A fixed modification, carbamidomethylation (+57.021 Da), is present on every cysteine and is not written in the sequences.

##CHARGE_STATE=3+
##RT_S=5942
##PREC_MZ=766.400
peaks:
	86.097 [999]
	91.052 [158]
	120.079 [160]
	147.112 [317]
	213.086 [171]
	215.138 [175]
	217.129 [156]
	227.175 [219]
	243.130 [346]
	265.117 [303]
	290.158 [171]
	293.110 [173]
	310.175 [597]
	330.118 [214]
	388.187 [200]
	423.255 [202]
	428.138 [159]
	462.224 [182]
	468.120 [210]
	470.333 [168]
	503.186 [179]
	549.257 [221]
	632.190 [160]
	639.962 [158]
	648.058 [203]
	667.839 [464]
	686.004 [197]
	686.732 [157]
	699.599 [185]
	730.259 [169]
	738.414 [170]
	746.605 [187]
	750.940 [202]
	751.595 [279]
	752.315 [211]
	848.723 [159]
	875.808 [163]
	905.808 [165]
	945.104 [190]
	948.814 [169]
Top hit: EYIAGQVALIGTNDNPFALYK
Confidence in the match: probable
Modified residues: none | Elemental formula: C106H161N25O32 | Monoisotopic mass: 2296.1739 Da | Bonds covered: 5 of 20 | Source protein: Large ribosomal subunit protein uL10 (rplJ, I3R884) | Position in protein: 83-103 | Taxon: Haloferax mediterranei | Residues whose order the peaks leave open: E1-Y2, I3-N15, P16-A18
Matched peaks: L/I immonium at 86.097, F immonium at 120.079, y1 at 147.112, a2 at 265.117, b2 at 293.110, y2 at 310.175, b3-H2O at 388.187, y3 at 423.255, y12-H2O²⁺ at 667.839, y6 at 738.414

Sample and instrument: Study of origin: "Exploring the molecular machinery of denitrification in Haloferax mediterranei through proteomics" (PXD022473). Species sampled: Haloferax mediterranei ATCC 33500. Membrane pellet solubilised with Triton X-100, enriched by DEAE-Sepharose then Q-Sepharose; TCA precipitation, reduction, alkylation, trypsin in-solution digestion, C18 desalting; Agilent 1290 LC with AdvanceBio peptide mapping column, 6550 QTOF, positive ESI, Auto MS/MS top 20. Digestion protease: trypsin. Spectra were acquired by CID fragmentation.